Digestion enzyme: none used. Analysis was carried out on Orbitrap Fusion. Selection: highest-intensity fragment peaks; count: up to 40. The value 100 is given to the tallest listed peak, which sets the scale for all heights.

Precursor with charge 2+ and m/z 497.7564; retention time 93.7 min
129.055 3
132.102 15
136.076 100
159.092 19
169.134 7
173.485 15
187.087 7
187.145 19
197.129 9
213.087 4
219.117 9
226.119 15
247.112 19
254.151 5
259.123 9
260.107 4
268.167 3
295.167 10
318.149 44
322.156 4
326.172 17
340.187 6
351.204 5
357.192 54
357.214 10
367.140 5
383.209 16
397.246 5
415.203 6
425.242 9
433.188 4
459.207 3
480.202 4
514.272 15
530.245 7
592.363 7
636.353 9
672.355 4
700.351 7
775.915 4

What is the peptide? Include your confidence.
M(+15.99)VAPVWYL
How sure: 0.99

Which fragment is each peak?
immonium Y at 136.076, b3 at 318.149, b2 at 247.112, immonium W at 159.092, internal PVW at 383.209, y1 at 132.102, b5 at 514.272, y2 at 295.167, internal PV at 197.129, b6-CH4SO at 636.353, a2 at 219.117, b6 at 700.351, internal PV-CO at 169.134, b4 at 415.203, b4-CH4SO at 351.204, b3-CH4SO at 254.151, a6 at 672.355, internal VAP at 268.167

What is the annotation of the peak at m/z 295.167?
Assignment for m/z 295.167: y2, i.e. the last 2 residues (YL), charge 1+.

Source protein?
DDRGK domain-containing protein 1 (DDRGK1, Q96HY6), residues 1 to 8.